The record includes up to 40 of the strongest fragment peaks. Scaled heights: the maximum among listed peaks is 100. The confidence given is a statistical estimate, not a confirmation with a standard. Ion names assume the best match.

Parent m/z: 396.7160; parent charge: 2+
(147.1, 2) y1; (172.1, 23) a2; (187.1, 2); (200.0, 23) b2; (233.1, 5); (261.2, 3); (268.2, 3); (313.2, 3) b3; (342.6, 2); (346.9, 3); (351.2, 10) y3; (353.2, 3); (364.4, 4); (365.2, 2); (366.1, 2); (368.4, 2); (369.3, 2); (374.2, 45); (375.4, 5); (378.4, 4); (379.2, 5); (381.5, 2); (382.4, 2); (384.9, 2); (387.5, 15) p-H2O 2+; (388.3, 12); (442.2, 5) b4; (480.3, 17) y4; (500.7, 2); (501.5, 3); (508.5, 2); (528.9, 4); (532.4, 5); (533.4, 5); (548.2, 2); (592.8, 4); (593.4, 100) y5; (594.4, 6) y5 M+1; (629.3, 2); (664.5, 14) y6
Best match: (+57.02)-AAIEGFK (prob. 80%)
Neutral mass: 791.417 Da

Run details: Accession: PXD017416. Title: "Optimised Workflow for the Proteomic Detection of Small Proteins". The sample material stems from Bacillus subtilis subsp. subtilis str. 168. Experimental condition: strain: 168 trp+; material: cells; extract: Lys-C digest; method: LTQ Orbitrap Elite, CID. The data were collected using CID fragmentation. Expect fragment mass errors of up to 0.5 m/z.